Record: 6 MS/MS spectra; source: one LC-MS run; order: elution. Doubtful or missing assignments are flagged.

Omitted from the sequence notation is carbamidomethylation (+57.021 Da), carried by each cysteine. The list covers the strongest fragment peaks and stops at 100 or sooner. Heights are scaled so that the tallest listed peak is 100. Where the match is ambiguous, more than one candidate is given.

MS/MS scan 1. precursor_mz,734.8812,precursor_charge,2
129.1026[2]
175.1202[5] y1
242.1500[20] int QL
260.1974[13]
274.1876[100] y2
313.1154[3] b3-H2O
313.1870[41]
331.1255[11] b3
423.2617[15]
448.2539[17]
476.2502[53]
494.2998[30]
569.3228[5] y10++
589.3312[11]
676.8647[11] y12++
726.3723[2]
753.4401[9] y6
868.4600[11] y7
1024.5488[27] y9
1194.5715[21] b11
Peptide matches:
1) DSQLGVDKVHDVR picked at isotope +1 (prob. 99%)
Chemical formula: C61H102N20O22; Calculated mass: 1466.7478 Da; Matched intensity: 55%; Protein match: ATPase, AAA family (PP_4573, Q88E93)

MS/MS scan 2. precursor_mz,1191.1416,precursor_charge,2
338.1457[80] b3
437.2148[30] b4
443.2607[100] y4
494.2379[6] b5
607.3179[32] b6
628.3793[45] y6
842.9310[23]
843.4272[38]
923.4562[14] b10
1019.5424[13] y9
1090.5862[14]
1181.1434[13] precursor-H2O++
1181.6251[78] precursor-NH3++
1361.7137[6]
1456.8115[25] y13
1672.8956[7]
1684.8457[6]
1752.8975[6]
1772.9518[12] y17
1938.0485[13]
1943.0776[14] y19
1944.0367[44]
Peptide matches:
1) EAHVGLTGGTPNLIYIDGKPAQK picked at isotope +2 (prob. 75%)
2) EAHVGLTGGTPN(+0.98)LIYIDGKPAQK picked at isotope +1 (prob. 15%)
A deamidated peptide is hard to tell from a heavier isotope of the unmodified one.
Protein match: 4-hydroxy-3-methylbut-2-en-1-yl diphosphate synthase (flavodoxin) (ispG, Q88PJ7)

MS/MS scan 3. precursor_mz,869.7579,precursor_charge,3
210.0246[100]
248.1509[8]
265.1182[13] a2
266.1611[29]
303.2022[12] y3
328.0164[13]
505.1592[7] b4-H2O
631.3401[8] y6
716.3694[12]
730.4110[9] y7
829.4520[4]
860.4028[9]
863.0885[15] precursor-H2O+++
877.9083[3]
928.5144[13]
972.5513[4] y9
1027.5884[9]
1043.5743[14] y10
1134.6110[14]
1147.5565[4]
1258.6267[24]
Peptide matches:
1) EYDDACDPKQAVAVANKVVNDGVK picked at isotope +2 (prob. 60%)
2) other (prob. 40%)

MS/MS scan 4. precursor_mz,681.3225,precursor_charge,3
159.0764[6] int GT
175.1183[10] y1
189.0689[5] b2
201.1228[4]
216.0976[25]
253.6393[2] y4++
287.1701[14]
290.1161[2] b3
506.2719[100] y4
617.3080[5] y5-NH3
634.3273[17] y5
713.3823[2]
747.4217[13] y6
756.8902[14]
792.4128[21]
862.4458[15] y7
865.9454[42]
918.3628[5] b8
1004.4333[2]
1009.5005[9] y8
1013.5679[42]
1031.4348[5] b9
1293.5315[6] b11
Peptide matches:
1) MGTPCHYALFDLQPSFR picked at isotope +2 (prob. 99%)
Chemical formula: C92H134N24O25S2; Calculated mass: 2038.9393 Da; Matched intensity: 55%; Protein match: Co-chaperone protein HscB homolog (hscB, Q88PK5)

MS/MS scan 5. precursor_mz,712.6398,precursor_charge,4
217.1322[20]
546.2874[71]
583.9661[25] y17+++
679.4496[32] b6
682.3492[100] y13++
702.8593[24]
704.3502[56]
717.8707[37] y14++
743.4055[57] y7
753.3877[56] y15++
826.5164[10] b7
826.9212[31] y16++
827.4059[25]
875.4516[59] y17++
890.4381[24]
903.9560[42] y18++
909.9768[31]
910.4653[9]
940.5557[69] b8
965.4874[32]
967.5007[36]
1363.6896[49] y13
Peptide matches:
1) KPLNLLFNVGPFAAPGTHEVPNNLSAK picked at isotope +2 (prob. 90%)
Chemical formula: C131H205N35O36; Calculated mass: 2844.5286 Da; Matched intensity: 63%; Protein match: Penicillin amidase family protein (PP_5164, Q88CL6)

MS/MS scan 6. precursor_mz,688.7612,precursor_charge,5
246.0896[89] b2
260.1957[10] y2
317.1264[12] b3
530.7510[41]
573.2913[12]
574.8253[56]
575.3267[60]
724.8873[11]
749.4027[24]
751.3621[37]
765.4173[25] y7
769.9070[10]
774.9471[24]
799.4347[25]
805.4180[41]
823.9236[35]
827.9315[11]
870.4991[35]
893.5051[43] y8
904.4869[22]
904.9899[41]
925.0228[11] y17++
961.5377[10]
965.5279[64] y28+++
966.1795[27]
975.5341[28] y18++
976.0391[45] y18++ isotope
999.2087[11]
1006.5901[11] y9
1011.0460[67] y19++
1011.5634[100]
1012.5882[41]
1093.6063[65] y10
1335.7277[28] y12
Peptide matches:
1) MNAEVGGHLMAGHIATTAEIVELSIKETGAFIK picked at isotope +1 (prob. 90%)
Chemical formula: C151H248N40O47S2; Calculated mass: 3437.7687 Da; Matched intensity: 42%; Protein match: Riboflavin synthase (ribC, Q88IT3)

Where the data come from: Source organism: Pseudomonas putida KT2440. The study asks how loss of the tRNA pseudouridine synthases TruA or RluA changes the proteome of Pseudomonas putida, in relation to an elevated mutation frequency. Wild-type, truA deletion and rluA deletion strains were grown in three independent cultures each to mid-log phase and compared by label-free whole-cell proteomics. Sample details: strain: PaW85 (KT2440 isogenic); material: whole cells; genotype: rluA deletion; medium: M9 glucose + casamino acids; time: mid-log phase. Proteins were proteolysed with trypsin. Which instrument? LTQ Orbitrap XL.